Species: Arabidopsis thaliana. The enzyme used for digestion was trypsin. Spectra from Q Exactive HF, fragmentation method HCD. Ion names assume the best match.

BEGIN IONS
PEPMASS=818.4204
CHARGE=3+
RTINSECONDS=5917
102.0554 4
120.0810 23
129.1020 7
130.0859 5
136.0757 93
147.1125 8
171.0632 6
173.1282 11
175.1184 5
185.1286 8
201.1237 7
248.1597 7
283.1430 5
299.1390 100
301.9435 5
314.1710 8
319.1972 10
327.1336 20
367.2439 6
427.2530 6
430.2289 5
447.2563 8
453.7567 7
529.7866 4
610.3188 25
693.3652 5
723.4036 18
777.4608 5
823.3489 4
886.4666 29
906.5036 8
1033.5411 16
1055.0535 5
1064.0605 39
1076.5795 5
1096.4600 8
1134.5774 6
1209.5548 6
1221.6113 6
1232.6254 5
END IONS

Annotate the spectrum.
147.1125: y1 +K, 248.1597: y2 +T, 319.1972: y3 +A, 447.2563: y4 +Q, 610.3188: y5 +Y, 723.4036: y6 +L, 886.4666: y7 +Y, 1033.5411: y8 +F, 1134.5774: y9 +T, 1221.6113: y10 +S, 1064.0605: y18 2+, 327.1336: b2 +YY, 693.3652: b5 +PLR, 1232.6254: b10, 129.1020: y1-H2O, 130.0859: y1-NH3, 430.2289: y4-NH3, 1055.0535: y18-H2O 2+, 299.1390: a2, 185.1286: internal LA, 314.1710: internal ELA, 367.2439: internal PLR, 102.0554: immonium E, 120.0810: immonium F, 136.0757: immonium Y

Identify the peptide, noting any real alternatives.
YYPLRPELAESTFYLYQATK
Estimated probability: 99%
Alternative assignments: none close

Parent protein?
Alpha-mannosidase I MNS5 (MNS5, Q9SXC9), residues 382 to 401 (shared; other genes: 2).

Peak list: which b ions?
b2, b5 and b10.